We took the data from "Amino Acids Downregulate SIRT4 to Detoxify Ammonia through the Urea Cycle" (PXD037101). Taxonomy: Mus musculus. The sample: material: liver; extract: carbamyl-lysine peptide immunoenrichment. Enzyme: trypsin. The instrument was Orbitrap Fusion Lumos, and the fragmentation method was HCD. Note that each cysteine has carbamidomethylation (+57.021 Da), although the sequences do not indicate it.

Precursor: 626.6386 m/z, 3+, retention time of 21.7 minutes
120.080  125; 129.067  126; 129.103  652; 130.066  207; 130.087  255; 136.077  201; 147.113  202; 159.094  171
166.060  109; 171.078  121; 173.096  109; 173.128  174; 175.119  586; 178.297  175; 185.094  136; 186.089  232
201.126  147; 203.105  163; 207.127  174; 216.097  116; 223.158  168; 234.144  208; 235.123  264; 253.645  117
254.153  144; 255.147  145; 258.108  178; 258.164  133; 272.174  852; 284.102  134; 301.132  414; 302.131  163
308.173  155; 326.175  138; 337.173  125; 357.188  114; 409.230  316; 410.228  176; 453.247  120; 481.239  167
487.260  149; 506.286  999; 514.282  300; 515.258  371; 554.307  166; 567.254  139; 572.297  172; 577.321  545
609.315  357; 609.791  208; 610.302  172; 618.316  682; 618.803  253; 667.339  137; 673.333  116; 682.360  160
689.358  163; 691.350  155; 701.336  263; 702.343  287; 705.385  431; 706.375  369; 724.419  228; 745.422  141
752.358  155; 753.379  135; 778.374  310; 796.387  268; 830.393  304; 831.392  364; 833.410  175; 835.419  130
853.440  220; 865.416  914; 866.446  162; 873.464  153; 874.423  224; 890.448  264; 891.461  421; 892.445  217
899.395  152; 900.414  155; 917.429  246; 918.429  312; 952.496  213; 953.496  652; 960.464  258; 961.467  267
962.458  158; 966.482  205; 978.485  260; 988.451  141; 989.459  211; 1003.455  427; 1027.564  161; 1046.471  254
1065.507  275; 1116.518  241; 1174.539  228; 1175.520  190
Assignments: y1 at 175.119; y2 at 272.174; y3 at 409.230; y4 at 506.286; y4++ at 253.645; y5 at 577.321; y6 at 705.385; y8 at 890.448; b4 at 515.258; b5 at 701.336; b6 at 830.393; b7 at 917.429; b8 at 988.451; y2-NH3 at 255.147; y12-H2O++ at 673.333; b3-NH3++ at 185.094; b7-H2O at 899.395; a4 at 487.260; SAG internal at 216.097; imm W at 159.094
Proposed peptide: TRQEWESAGQQAPHPR, 99%
Formula: C79H120N28O26; Calculated mass: 1876.8929 Da; Error: +0.6 ppm; Matched intensity: 26%; Bonds covered: 11 of 15; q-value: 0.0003; Protein's organism: Mus musculus; Residues the ladder does not order: T1-E4, G9-Q10